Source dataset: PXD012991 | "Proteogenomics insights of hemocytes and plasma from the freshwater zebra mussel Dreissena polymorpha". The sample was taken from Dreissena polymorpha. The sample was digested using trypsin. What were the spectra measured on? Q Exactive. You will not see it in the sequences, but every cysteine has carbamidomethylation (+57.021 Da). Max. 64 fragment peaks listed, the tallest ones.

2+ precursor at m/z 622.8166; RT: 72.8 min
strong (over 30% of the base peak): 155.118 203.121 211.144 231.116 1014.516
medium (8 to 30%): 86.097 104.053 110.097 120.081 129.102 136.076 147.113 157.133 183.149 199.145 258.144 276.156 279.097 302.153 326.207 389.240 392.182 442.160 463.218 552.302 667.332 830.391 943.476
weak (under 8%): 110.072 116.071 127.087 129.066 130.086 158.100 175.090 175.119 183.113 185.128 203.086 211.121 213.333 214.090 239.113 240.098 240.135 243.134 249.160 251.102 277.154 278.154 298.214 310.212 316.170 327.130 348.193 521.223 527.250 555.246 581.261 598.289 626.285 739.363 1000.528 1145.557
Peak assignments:
147.113 → y(1) +K
276.156 → y(2) +E
389.240 → y(3) +L
552.302 → y(4) +Y
667.332 → y(5) +D
830.391 → y(6) +Y
943.476 → y(7) +L
1014.516 → y(8) +A
1145.557 → y(9) +M
231.116 → b(2) +VM
302.153 → b(3) +A
129.102 → y(1)-H2O
130.086 → y(1)-NH3
258.144 → y(2)-H2O
203.121 → a(2)
157.133 → int(AL-CO)
175.090 → int(MA-CO)
185.128 → int(AL)
203.086 → int(MA)
243.134 → int(LE)
249.160 → int(LY-CO)
251.102 → int(YD-CO)
277.154 → int(LY)
279.097 → int(YD)
316.170 → int(MAL)
348.193 → int(ALY)
392.182 → int(LYD)
442.160 → int(YDY)
463.218 → int(ALYD)
521.223 → int(DYLE)
555.246 → int(LYDY)
86.097 → imm L/I
104.053 → imm M
136.076 → imm Y
ID: VMALYDYLEK
How sure: almost certain, 99%
Modified residues: none | Matched intensity: 65% | Cleavages seen: 9 of 9 | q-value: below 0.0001 | Precursor neutral mass: 1243.619 Da